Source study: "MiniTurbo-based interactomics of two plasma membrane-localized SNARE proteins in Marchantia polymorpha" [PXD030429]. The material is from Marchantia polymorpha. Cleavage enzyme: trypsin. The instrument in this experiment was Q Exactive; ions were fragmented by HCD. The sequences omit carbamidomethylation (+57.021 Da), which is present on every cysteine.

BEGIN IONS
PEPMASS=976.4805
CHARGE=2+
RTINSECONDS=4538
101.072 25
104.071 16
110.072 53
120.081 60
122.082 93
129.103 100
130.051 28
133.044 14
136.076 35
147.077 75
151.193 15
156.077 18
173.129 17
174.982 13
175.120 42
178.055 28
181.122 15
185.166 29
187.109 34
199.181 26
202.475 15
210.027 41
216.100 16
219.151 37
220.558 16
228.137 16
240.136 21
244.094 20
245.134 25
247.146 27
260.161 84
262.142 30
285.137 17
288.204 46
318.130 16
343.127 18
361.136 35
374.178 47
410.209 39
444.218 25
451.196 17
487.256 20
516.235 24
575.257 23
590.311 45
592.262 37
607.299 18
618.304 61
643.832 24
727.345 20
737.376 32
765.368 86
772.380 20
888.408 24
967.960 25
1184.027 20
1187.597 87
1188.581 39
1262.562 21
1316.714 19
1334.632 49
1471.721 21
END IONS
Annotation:
262.142: y2
592.262: y5
1187.597: y11
1471.721: y13
247.146: b2
410.209: b3
618.304: b5
765.368: b6
772.380: b14-H2O²⁺
219.151: a2
590.311: a5
737.376: a6
967.960: prec-NH3²⁺
110.072: immonium H
120.081: immonium F
136.076: immonium Y
Candidate: FVYAHFPINASISNEKD (high)
Mods: none; Mass error: -0.6 ppm; Backbone bonds with an ion: 7 of 16; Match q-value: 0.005; Protein match: Large ribosomal subunit protein uL6 alpha-beta domain-containing protein (AXG93_1913s1940, A0A176WLA8); Position in protein: 95-111; Protein's organism: Marchantia polymorpha; Precursor neutral mass: 1950.946 Da; Termini: one end was not made by the enzyme; Residues the ladder does not order: F1-V2, P7-I12, S13-E15, K16-D17